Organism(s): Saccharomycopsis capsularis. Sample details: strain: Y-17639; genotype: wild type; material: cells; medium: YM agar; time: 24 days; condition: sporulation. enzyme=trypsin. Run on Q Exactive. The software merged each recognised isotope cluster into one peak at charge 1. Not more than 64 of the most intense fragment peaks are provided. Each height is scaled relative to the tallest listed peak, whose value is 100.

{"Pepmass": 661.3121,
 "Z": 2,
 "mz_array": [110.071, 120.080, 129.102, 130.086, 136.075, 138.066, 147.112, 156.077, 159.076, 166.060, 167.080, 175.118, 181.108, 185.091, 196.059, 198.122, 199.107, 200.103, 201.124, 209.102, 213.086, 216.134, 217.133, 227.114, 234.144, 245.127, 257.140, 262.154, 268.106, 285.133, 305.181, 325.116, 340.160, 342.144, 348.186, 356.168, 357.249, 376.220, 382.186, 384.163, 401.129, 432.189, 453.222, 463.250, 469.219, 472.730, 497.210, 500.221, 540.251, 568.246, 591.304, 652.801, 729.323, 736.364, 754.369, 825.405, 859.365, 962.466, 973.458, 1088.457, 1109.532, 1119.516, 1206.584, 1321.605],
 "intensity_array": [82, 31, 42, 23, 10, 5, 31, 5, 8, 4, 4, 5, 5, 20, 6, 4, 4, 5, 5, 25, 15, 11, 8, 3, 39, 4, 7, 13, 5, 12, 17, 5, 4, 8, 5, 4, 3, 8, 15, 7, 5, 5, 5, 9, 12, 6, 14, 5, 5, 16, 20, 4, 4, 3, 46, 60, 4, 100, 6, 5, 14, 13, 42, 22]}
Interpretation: DPFHAYGASAASK
Assignment confidence: 99%
Alternative assignments: n/a
PTMs: none | Chemical formula: C59H84N16O19 | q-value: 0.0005 | Observed mass: 1320.610 Da
Annotation:
y10: 962.466
imm(H): 110.071
y9: 825.405
y8: 754.369
y12: 1206.584
y1-H2O: 129.102
y2: 234.144
imm(F): 120.080
y1: 147.112
internal HA: 209.102
y1-NH3: 130.086
parent: 1321.605
y7: 591.304
a2: 185.091
y3: 305.181
b5: 568.246
b2: 213.086
internal PFH: 382.186
y11: 1109.532
b4: 497.210
internal FH: 285.133
a4: 469.219
y2-H2O: 216.134
imm(Y): 136.075
y5: 463.250
internal PF-CO: 217.133
y4: 376.220
internal AS: 159.076
b3-H2O: 342.144
internal FH-CO: 257.140
y10-H2O²⁺: 472.730
internal HA-CO: 181.108
b10-H2O²⁺: 500.221
a5: 540.251
internal PFHA: 453.222
internal PF: 245.127
b8: 859.365
internal FHA: 356.168
parent-NH3²⁺: 652.801
y8-H2O: 736.364